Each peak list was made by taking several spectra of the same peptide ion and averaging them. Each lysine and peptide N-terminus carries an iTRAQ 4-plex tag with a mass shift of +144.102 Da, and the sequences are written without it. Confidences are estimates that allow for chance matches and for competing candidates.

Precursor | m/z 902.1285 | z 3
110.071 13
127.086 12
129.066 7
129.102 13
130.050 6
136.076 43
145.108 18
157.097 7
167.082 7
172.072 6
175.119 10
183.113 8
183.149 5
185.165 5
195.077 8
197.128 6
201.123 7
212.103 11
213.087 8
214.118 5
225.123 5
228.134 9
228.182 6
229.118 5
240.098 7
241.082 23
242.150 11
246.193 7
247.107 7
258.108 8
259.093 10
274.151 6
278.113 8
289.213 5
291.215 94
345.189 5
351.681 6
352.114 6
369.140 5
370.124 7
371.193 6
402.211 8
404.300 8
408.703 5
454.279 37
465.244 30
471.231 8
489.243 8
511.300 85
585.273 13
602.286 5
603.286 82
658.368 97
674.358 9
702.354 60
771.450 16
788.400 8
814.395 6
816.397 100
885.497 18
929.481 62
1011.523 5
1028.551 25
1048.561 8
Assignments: 291.215 = y1+ +K | 454.279 = y2+ +Y | 511.300 = y3+ +G | 658.368 = y4+ +F | 771.450 = y5+ +I | 885.497 = y6+ +N | 1048.561 = y7+ +Y | 274.151 = b1+ +E | 345.189 = b2+ +A | 402.211 = b3+ +G | 489.243 = b4+ +S | 603.286 = b5+ +N | 702.354 = b6+ +V | 816.397 = b7+ +N | 929.481 = b8+ +L | 1028.551 = b9+ +V | 471.231 = b4-H2O+ | 585.273 = b5-H2O+ | 1011.523 = b9-NH3+ | 674.358 = a6+ | 788.400 = a7+ | 129.066 = internal-AG | 214.118 = internal-NV | 228.134 = internal-NL | 240.098 = internal-QE-H2O | 241.082 = internal-EE-H2O | 242.150 = internal-LQ | 258.108 = internal-QE | 259.093 = internal-EE | 278.113 = internal-YN | 371.193 = internal-LQE | 136.076 = immonium Y | 145.108 = tag ion
Proposed sequence: EAGSNVNLVLQEEEYNIFGYK
Posterior probability: 0.99
Alternatives: nothing close
Modified residues: only the fixed ones | Monoisotopic mass: 2703.3635 Da | Order not shown by the fragments: L10-E14

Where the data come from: Sample from Plasmodium falciparum. Fragmentation by HCD.